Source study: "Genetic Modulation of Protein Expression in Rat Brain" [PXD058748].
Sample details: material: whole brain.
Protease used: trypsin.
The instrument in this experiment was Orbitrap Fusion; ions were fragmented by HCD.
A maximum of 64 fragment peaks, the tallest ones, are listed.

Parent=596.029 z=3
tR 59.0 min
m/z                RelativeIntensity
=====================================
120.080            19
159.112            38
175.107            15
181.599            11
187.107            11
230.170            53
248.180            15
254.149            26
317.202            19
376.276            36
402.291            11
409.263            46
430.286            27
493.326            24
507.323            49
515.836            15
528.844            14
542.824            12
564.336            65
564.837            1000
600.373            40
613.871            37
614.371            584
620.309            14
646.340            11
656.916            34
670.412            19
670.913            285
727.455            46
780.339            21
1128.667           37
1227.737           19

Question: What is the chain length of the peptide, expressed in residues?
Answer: 13 residues long.

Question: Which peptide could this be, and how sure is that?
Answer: [+229.1629]-EK[+229.1629]TPVDVILASVG, probability 0.99

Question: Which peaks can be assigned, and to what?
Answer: 159.112 [internal SV-28]; 175.107 [y2]; 187.107 [internal SV]; 230.170 [intact tag]; 409.263 [b3^2]; 507.323 [b5^2]; 564.837 [b6^2]; 614.371 [b7^2]; 670.913 [b8^2]; 727.455 [b9^2]; 1128.667 [b6]; 1227.737 [b7]

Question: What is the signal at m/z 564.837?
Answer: m/z 564.837 corresponds to b6^2, i.e. the first 6 residues (EKTPVD), charge 2+.